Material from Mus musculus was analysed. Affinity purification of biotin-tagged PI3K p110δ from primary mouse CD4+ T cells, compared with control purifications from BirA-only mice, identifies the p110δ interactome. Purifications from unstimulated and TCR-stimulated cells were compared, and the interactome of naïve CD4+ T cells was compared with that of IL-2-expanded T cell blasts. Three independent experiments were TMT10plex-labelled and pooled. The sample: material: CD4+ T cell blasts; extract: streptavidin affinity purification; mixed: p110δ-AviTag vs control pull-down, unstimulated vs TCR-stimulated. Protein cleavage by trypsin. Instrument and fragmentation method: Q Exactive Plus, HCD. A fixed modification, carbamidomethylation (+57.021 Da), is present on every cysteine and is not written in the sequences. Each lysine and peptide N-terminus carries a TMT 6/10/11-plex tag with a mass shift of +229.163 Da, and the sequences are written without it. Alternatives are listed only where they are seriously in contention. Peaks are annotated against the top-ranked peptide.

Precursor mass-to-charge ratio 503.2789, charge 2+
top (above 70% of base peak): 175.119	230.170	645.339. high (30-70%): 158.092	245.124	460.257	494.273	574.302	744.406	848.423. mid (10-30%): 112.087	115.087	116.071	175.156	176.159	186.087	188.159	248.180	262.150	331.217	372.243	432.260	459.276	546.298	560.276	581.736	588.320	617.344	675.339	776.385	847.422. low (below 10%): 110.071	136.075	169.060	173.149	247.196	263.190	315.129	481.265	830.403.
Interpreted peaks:
- 175.119: y1
- 262.150: y2
- 432.260: y4
- 546.298: y5
- 675.339: y6
- 331.217: b1
- 460.257: b2
- 574.302: b3
- 645.339: b4
- 744.406: b5
- 158.092: y1-NH3
- 245.124: y2-NH3
- 617.344: a4
- 494.273: parent-H2O^2
- 186.087: int NA
- 315.129: int ENA
- 112.087: Imm-R-NH3
- 230.170: whole tag
Proposed sequence: TENAVSR
Confidence in the match: 99%
Runners-up: n/a
Mods: only the fixed ones
Calculated monoisotopic mass: 1004.5454 Da
Backbone bonds with an ion: 6 of 6
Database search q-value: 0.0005
Organism: Mus musculus
Observed mass: 1004.543 Da